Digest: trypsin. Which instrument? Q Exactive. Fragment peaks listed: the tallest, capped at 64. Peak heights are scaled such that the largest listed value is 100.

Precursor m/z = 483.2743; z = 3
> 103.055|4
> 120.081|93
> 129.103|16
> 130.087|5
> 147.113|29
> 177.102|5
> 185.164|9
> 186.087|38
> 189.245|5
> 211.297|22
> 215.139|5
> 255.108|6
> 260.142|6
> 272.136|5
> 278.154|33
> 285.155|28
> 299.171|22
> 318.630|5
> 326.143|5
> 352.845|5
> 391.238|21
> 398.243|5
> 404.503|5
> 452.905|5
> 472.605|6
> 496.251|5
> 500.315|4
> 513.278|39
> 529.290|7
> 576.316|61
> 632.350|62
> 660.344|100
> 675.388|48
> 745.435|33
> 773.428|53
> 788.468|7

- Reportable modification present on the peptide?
  Negative.

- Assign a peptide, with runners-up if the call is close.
  DRAIGFLVGQIMK
Est. probability: 99%

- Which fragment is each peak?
  120.081 = immonium F, 129.103 = y1-H2O, 130.087 = y1-NH3, 147.113 = y1, 186.087 = internal GQ, 255.108 = b2-NH3, 260.142 = y2-H2O, 272.136 = b2, 278.154 = y2, 285.155 = internal VGQ, 299.171 = internal GQI, 326.143 = b3-NH3, 391.238 = y3, 496.251 = b5-NH3, 513.278 = b5, 529.290 = b10++, 576.316 = y5, 632.350 = a6, 660.344 = b6, 675.388 = y6, 745.435 = a7, 773.428 = b7, 788.468 = y7

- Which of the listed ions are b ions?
  b2, b5, b6, b7 and b10.

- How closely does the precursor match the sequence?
  From the calculated m/z, 483.2745, an error of -0.4 ppm follows.

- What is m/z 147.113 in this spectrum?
  m/z: 147.113 | Ion: y1 | Description: the last residue (K), charge 1+